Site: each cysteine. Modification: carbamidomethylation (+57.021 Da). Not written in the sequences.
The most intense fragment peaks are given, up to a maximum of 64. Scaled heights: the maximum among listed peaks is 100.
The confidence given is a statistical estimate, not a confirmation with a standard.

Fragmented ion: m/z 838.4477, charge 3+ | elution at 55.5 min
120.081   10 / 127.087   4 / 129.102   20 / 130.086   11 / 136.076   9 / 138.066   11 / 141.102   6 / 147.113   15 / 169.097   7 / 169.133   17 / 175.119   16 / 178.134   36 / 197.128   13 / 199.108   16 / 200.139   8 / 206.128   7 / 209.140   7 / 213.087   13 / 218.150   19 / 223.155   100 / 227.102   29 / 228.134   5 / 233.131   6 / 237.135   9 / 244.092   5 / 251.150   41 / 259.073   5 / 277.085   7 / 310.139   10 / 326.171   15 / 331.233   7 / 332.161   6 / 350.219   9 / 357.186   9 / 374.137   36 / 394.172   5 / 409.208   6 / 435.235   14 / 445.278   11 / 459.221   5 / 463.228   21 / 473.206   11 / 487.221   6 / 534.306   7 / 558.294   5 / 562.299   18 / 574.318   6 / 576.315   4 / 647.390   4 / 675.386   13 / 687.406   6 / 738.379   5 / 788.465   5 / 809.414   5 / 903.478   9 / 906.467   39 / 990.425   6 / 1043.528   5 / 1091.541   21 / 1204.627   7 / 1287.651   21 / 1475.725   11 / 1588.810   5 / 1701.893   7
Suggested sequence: HIPDLHVLISTPFHPAYVTAER
Assignment confidence: high
Modified residues: none
Formula: C117H177N31O31
Calculated monoisotopic mass: 2512.3227 Da
Error: -0.6 ppm
Matched intensity: 45%
Bonds covered: 13 of 21
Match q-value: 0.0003
Residues whose order the peaks leave open: H1-I2, P3-D4, S10-T11, P12-F13, Y17-E21
What each peak is: {"Imm-F": 120.08, "Imm-Y": 136.08, "y1+": 175.12, "a2+": 223.16, "b2+": 251.15, "internal-PAY": 332.16, "internal-LHV": 350.22, "b6++": 357.19, "a4+": 435.24, "y4-NH3+": 459.22, "b4+": 463.23, "internal-PDLHV": 562.30, "b5+": 576.32, "internal-PDLHVL": 675.39, "y6+": 738.38, "y7+": 809.41, "y8+": 906.47, "y9+": 1043.53, "y11+": 1287.65, "y13+": 1475.73, "y14+": 1588.81, "y15+": 1701.89}
Probably co-isolated: VPEM[+15.9949]IGMSELENLAK, charge 2, m/z 838.91; its peaks: y1+ 147.11, b2+ 197.13, y2+ 218.15, b3+ 326.17, y3+ 331.23, y4+ 445.28, b4+ 473.21, y5+ 574.32, y6+ 687.41, y8+ 903.48, b9+ 990.43, y10+ 1091.54, y11+ 1204.63

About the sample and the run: Digestion enzyme: trypsin. These are HCD spectra.